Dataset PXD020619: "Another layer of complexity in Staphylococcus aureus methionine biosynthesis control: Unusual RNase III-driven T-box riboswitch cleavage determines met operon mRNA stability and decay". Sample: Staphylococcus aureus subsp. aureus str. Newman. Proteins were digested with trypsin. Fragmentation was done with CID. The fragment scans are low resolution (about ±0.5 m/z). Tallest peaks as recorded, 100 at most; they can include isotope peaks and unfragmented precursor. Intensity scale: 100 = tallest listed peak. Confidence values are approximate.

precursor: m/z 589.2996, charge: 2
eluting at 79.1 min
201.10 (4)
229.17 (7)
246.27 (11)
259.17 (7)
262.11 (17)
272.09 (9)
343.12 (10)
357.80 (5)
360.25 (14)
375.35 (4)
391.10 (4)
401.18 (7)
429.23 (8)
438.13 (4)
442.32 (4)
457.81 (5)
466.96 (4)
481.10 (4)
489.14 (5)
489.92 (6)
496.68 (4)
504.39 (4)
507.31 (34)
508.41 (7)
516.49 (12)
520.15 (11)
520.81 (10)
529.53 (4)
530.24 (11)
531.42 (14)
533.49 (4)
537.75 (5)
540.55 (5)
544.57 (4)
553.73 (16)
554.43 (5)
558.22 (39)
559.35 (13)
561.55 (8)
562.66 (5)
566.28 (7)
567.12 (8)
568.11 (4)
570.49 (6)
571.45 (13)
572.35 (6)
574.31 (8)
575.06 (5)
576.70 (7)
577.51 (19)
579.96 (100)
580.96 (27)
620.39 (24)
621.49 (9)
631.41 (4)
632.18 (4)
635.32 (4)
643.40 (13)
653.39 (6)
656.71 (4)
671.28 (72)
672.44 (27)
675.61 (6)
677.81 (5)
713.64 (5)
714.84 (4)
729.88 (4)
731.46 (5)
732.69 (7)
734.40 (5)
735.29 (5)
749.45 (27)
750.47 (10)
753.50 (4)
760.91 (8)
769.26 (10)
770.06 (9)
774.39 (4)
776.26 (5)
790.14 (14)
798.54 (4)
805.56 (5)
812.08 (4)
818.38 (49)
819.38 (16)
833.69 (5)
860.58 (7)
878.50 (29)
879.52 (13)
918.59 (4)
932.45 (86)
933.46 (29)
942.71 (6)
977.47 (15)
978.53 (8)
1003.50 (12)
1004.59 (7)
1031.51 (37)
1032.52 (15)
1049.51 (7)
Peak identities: none
First choice: no confident match
Neutral mass: 1176.585 Da